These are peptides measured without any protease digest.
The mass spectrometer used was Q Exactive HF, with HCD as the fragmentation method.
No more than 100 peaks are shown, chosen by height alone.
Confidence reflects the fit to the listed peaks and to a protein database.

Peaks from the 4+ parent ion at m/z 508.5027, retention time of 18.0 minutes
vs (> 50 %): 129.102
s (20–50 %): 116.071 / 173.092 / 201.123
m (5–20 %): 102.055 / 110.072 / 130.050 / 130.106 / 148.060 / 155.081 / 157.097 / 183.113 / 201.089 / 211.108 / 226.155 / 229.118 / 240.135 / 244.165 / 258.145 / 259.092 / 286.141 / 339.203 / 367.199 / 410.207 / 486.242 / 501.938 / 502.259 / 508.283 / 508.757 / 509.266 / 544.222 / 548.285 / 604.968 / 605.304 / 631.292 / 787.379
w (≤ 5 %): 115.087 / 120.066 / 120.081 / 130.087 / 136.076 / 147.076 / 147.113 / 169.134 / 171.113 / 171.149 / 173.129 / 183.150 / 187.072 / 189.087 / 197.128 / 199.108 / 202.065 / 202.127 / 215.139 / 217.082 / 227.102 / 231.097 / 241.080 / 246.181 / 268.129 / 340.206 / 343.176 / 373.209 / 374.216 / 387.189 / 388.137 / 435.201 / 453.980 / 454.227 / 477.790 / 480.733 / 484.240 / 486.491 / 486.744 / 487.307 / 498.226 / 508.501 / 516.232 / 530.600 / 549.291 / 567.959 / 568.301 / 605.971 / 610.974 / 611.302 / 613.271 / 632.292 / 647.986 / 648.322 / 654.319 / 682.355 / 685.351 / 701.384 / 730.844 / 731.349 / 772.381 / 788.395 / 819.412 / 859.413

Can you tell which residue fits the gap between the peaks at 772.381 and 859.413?
The peaks are 87.032 apart, matching serine (S) with residue mass 87.032.

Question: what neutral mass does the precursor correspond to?
Neutral mass: 2029.982 Da; formula: (m/z − 1.00728) × 4.

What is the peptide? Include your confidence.
AEELKKEQDTSSHLERM (99%)

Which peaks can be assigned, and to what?
102.055 -> imm E; 110.072 -> imm H; 173.092 -> a2; 201.089 -> b2; 229.118 -> y5+++; 343.176 -> y5++; 435.201 -> y3; 480.733 -> y8++; 508.501 -> prec++++; 548.285 -> y4; 549.291 -> y4 isotope; 567.959 -> y14+++; 610.974 -> y15+++; 685.351 -> y5; 730.844 -> y12++; 731.349 -> y12++ isotope; 772.381 -> y6; 859.413 -> y7

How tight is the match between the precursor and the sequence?
Theoretical m/z = 508.5007, thus error = +3.8 ppm.

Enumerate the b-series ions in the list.
b2.